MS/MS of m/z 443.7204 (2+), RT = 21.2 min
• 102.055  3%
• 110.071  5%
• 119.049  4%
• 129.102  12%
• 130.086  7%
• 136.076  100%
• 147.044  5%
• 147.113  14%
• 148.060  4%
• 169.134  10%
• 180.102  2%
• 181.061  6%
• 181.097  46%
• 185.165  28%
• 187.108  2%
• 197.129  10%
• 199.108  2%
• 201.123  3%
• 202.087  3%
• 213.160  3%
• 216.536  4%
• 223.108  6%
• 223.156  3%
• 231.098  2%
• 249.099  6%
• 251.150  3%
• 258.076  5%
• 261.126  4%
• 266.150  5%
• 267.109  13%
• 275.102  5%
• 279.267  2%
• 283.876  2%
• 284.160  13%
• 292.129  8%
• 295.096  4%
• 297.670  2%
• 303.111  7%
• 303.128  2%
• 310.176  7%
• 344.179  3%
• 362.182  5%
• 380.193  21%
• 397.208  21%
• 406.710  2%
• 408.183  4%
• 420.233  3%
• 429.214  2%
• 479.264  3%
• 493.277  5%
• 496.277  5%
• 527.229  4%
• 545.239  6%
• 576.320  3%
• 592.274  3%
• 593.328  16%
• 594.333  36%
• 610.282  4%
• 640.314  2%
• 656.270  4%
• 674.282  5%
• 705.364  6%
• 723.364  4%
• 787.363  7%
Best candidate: VIEHIM[Oxidation]E
P(correct): 90%
PTMs: oxidation on M6; Molecular formula: C38H63N9O13S; Precursor mass error: -0.4 ppm; Matched intensity: 17%; Source protein: Protein S100-A9 (S100A9, P06702); Taxon: Homo sapiens; Order not shown by the fragments: none
Peak annotations:
• 102.055  3% [Imm-E]
• 110.071  5% [Imm-H]
• 119.049  4% [n/a]
• 129.102  12% [n/a]
• 130.086  7% [n/a]
• 136.076  100% [n/a]
• 147.044  5% [n/a]
• 147.113  14% [n/a]
• 148.060  4% [y1]
• 169.134  10% [n/a]
• 180.102  2% [n/a]
• 181.061  6% [n/a]
• 181.097  46% [n/a]
• 185.165  28% [a2]
• 187.108  2% [n/a]
• 197.129  10% [n/a]
• 199.108  2% [n/a]
• 201.123  3% [n/a]
• 202.087  3% [n/a]
• 213.160  3% [b2]
• 216.536  4% [n/a]
• 223.108  6% [n/a]
• 223.156  3% [n/a]
• 231.098  2% [y2-CH4SO]
• 249.099  6% [n/a]
• 251.150  3% [n/a]
• 258.076  5% [n/a]
• 261.126  4% [n/a]
• 266.150  5% [n/a]
• 267.109  13% [n/a]
• 275.102  5% [n/a]
• 279.267  2% [n/a]
• 283.876  2% [n/a]
• 284.160  13% [n/a]
• 292.129  8% [n/a]
• 295.096  4% [y2]
• 297.670  2% [n/a]
• 303.111  7% [n/a]
• 303.128  2% [n/a]
• 310.176  7% [n/a]
• 344.179  3% [y3-CH4SO]
• 362.182  5% [n/a]
• 380.193  21% [n/a]
• 397.208  21% [n/a]
• 406.710  2% [n/a]
• 408.183  4% [y3]
• 420.233  3% [n/a]
• 429.214  2% [n/a]
• 479.264  3% [b4]
• 493.277  5% [n/a]
• 496.277  5% [n/a]
• 527.229  4% [y4-H2O]
• 545.239  6% [y4]
• 576.320  3% [n/a]
• 592.274  3% [n/a]
• 593.328  16% [n/a]
• 594.333  36% [n/a]
• 610.282  4% [y5-CH4SO]
• 640.314  2% [n/a]
• 656.270  4% [y5-H2O]
• 674.282  5% [y5]
• 705.364  6% [n/a]
• 723.364  4% [y6-CH4SO]
• 787.363  7% [y6]

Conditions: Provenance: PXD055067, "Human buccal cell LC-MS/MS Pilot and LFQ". The sample originates from Homo sapiens. Conditions of this sample: material: buccal epithelial cells; clinical group: healthy control. The proteins had been digested by trypsin. MS instrument: Q Exactive HF-X | fragmentation: HCD.